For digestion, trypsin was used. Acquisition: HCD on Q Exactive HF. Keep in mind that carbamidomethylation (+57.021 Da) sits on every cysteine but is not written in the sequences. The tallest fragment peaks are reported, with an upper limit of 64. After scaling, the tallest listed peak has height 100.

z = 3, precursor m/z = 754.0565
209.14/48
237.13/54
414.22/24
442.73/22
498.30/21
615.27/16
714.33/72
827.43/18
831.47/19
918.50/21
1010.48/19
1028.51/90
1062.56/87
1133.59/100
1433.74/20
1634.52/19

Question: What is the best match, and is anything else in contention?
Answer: HVFACVLGSGVAGSSVAYHLTK (confidence 0.99)

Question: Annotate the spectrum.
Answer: y4 498.30 | y7 831.47 | y8 918.50 | y10 1062.56 | y11 1133.59 | y15 1433.74 | b2 237.13 | b5 615.27 | b6 714.33 | b7 827.43 | b7++ 414.22 | b8++ 442.73 | b10 1028.51 | b10-H2O 1010.48 | a2 209.14

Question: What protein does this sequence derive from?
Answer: Dimethylglycine dehydrogenase, mitochondrial (CELE_Y37E3.17, A0A486WWC6), residues 27 to 48.

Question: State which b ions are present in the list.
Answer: b2, b5, b6, b7, b8 and b10.

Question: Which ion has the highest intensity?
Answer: m/z: 1133.59 | Ion: y11 | Description: the last 11 residues (AGSSVAYHLTK), charge 1+